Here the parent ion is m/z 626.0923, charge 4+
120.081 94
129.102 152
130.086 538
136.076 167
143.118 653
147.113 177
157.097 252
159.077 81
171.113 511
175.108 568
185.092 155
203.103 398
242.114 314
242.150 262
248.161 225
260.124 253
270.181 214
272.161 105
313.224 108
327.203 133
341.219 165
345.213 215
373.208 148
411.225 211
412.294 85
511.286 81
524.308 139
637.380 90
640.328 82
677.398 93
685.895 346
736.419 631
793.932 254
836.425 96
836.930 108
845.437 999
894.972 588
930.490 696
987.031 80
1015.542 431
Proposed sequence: TTGLVGLAVCDTPHERLTILYTK
Assignment confidence: secure, 99%
Calculated mass: 2500.3359 Da | Matched intensity: 95% | Bonds covered: 15 of 22 | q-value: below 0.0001 | Protein: NADH dehydrogenase [ubiquinone] 1 alpha subcomplex subunit 5 (Ndufa5, Q9CPP6) | Neutral mass: 2500.340 Da
Peak identities: 845.437 [y14 2+] | 930.490 [y16 2+] | 143.118 [int(GL-CO)] | 736.419 [y12 2+] | 894.972 [y15 2+] | 175.108 [a2] | 130.086 [y1-NH3] | 171.113 [int(GL)] | 1015.542 [y18 2+] | 203.103 [b2] | 685.895 [y11 2+] | 242.114 [b3-H2O] | 242.150 [int(GLA)] | 793.932 [y13 2+] | 260.124 [b3] | 157.097 [int(VG)] | 248.161 [y2] | 345.213 [a4] | 270.181 [int(GLV)] | 411.225 [y3] | 147.113 [y1] | 136.076 [Y immonium] | 341.219 [int(VGLA)] | 185.092 [b2-H2O] | 129.102 [y1-H2O] | 373.208 [b4] | 524.308 [y4] | 327.203 [int(GLVG)] | 836.930 [y14-NH3 2+] | 272.161 [int(TGL)] | 836.425 [y14-H2O 2+] | 159.077 [int(TG)] | 511.286 [b6-H2O] | 987.031 [y17 2+]

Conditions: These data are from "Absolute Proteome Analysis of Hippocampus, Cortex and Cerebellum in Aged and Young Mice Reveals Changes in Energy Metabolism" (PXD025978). The biological material was derived from Mus musculus. Cleaved with trypsin. Fragmentation by HCD; spectra measured on Q Exactive HF.